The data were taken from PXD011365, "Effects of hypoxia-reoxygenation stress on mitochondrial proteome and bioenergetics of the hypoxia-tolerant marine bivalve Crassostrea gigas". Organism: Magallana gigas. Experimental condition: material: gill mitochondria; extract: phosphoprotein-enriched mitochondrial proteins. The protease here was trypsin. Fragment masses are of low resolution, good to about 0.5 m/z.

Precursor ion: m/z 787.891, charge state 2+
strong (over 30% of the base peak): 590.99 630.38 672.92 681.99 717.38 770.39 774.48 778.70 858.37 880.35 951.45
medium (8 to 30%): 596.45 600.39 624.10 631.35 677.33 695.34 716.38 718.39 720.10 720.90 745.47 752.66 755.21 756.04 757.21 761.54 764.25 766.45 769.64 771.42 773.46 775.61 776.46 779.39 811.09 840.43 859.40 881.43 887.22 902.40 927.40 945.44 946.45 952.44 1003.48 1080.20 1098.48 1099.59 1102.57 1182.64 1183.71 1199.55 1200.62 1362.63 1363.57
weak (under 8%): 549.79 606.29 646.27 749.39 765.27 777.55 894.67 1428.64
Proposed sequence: LVYTM(+15.99)AYSPDGTLK (confidence 0.99)
Modifications: oxidation on M5 | Monoisotopic mass: 1573.7698 Da | Bond coverage: 8 of 13 | Precursor neutral mass: 1573.767 Da | Order taken from the database: L1-V2, P9-L13
Ions assigned: {"717.38": "y7+", "681.99": "y12++", "778.70": "prec-H2O++", "880.35": "y8+", "630.38": "y6+", "951.45": "y9+", "672.92": "y12-H2O++", "858.37": "b7+", "1199.55": "y11+", "695.34": "b6+", "1098.48": "y10+", "718.39": "y7+ 13C", "952.44": "y9+ 13C", "881.43": "y8+ 13C", "945.44": "b8+", "677.33": "b6-H2O+", "859.40": "b7+ 13C", "840.43": "b7-H2O+", "631.35": "y6+ 13C", "1362.63": "y12+", "1200.62": "y11+ 13C", "927.40": "b8-H2O+", "1099.59": "y10+ 13C", "600.39": "y11++", "946.45": "b8+ 13C", "1363.57": "y12+ 13C", "606.29": "b5-H2O+", "549.79": "y10++", "1428.64": "b13+"}